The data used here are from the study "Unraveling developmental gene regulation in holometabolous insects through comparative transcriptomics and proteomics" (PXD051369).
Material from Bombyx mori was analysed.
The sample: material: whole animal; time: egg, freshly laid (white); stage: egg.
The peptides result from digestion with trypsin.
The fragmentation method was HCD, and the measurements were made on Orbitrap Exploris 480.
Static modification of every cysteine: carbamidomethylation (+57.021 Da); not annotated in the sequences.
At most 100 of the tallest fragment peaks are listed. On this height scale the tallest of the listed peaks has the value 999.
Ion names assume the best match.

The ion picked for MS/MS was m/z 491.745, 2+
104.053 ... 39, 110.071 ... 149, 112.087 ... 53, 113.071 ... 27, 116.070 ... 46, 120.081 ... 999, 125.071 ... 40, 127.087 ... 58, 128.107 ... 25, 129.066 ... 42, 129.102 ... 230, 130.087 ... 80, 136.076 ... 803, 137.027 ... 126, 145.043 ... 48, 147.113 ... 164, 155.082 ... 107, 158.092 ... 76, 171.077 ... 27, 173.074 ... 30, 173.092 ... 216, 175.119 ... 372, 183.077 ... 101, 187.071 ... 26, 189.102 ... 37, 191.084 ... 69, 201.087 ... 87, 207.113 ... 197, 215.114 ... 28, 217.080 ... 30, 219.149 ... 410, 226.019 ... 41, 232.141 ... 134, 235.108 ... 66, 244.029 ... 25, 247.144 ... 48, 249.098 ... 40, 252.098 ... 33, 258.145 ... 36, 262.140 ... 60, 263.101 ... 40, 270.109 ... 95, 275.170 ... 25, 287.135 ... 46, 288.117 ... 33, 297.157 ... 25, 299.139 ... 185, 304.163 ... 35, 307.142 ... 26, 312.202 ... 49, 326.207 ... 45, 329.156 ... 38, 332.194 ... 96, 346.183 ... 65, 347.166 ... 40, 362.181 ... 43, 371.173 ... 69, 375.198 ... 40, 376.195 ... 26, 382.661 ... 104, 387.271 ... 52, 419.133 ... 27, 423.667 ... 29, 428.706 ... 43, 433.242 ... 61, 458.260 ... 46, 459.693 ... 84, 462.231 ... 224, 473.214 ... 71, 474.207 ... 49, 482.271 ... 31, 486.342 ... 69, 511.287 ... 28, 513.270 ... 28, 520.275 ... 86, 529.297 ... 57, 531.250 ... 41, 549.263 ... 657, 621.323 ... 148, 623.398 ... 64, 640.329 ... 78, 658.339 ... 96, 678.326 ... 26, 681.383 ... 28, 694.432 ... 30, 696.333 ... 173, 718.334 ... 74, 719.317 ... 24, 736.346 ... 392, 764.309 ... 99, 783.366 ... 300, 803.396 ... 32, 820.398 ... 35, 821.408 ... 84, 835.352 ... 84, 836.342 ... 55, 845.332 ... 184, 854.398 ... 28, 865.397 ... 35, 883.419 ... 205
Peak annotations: 120.081 [Imm-F]; 129.102 [y1-H2O]; 130.087 [y1-NH3]; 147.113 [y1]; 219.149 [a2]; 247.144 [b2]; 258.145 [y2-NH3]; 275.170 [y2]; 287.135 [int(TGQ)]; 332.194 [y3]; 433.242 [y4]; 520.275 [y5]; 621.323 [y6]; 718.334 [y7-H2O]; 719.317 [y7-NH3]; 736.346 [y7]; 883.419 [y8]
Likeliest peptide: VFDTSTGQK [99%]
Calculated monoisotopic mass: 981.4767 Da; Bond coverage: 8 of 8; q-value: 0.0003; Protein's organism: Bombyx mori; Neutral mass: 981.475 Da; Stretches of unproven order: none